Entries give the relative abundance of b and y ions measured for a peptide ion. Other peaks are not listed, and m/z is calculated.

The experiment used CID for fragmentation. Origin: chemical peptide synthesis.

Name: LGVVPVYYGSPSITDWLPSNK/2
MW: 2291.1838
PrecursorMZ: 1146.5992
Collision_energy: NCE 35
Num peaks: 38
348.19 1 y3
369.25 2 b4
445.24 32 y4
466.30 2 b5
558.32 8 y5
565.37 4 b6
629.33 4 y11²⁺
701.35 1 y13²⁺
728.43 9 b7
744.40 8 y6
782.89 1 y14²⁺
859.43 4 y7
864.42 5 y15²⁺
891.50 9 b8
948.52 4 b9
960.48 9 y8
962.48 100 y17²⁺
1012.01 17 y18²⁺
1035.55 12 b10
1061.55 1 y19²⁺
1073.56 2 y9
1090.06 2 y20²⁺
1132.60 1 b11
1160.59 2 y10
1219.64 1 b12
1257.65 40 y11
1332.72 3 b13
1344.68 13 y12
1401.70 35 y13
1433.77 2 b14
1548.79 5 b15
1564.76 23 y14
1727.83 14 y15
1734.87 5 b16
1826.90 2 y16
1847.96 23 b17
1923.95 28 y17
1945.01 1 b18

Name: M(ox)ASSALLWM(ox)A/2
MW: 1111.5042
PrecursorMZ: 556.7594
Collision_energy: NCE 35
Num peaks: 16
219.08 3 b2
237.09 25 y2
306.11 2 b3
393.14 2 b4
423.17 100 y3
464.18 7 b5
536.25 77 y4
577.27 53 b6
649.34 9 y5
690.35 75 b7
720.37 3 y6
807.41 2 y7
876.43 42 b8
894.44 6 y8
965.48 2 y9
1023.46 2 b9

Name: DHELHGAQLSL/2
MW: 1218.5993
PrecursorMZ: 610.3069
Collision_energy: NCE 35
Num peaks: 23
219.13 3 y2
253.09 3 b2
332.22 3 y3
345.15 1 b6²⁺
363.20 1 y7²⁺
382.14 3 b3
444.70 24 b8²⁺
460.28 2 y4
495.22 2 b4
501.24 38 b9²⁺
531.31 13 y5
544.76 100 b10²⁺
552.79 4 y10²⁺
588.34 2 y6
632.28 4 b5
689.30 1 b6
725.39 5 y7
760.34 5 b7
838.48 2 y8
888.40 9 b8
967.52 3 y9
1001.48 7 b9
1088.51 1 b10

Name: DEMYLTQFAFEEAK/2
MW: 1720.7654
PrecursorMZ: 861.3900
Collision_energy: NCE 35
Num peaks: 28
245.08 3 b2
347.19 7 y3
376.12 15 b3
421.21 1 y7²⁺
476.24 19 y4
485.24 1 y8²⁺
539.18 20 b4
592.30 1 y10²⁺
623.30 42 y5
652.26 31 b5
673.83 7 y11²⁺
694.34 36 y6
739.36 32 y12²⁺
753.31 21 b6
803.88 2 y13²⁺
841.41 61 y7
881.37 9 b7
969.47 37 y8
1028.44 22 b8
1070.52 100 y9
1099.48 28 b9
1183.60 54 y10
1246.54 19 b10
1346.66 23 y11
1375.59 13 b11
1477.70 2 y12
1504.63 9 b12
1575.67 8 b13

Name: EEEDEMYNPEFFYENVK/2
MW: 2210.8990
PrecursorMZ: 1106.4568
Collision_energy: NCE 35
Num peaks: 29
360.22 1 y3
388.14 1 b3
489.27 4 y4
503.16 3 b4
538.26 3 y8²⁺
586.78 2 y9²⁺
632.20 4 b5
652.33 26 y5
725.34 2 y11²⁺
763.25 10 b6
790.86 1 y12²⁺
799.40 23 y6
855.38 2 y13²⁺
912.89 2 y14²⁺
926.31 19 b7
946.47 12 y7
977.41 4 y15²⁺
1040.35 25 b8
1075.51 10 y8
1137.40 1 b9
1172.56 100 y9
1266.45 3 b10
1286.61 54 y10
1413.52 9 b11
1449.67 23 y11
1560.58 9 b12
1580.71 6 y12
1709.75 1 y13
1723.65 3 b13

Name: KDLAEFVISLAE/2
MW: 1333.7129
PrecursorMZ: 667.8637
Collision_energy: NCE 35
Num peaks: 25
219.10 18 y2
244.13 1 b2
332.18 4 y3
357.21 3 b3
402.22 1 b7²⁺
419.21 25 y4
428.25 6 b4
458.76 1 b8²⁺
502.28 4 b9²⁺
532.30 30 y5
557.29 32 b5
558.82 24 b10²⁺
594.34 100 b11²⁺
631.37 20 y6
704.36 20 b6
778.43 21 y7
803.43 44 b7
907.48 4 y8
916.51 64 b8
978.51 2 y9
1003.55 16 b9
1091.60 1 y10
1116.63 46 b10
1187.67 17 b11
1206.63 1 y11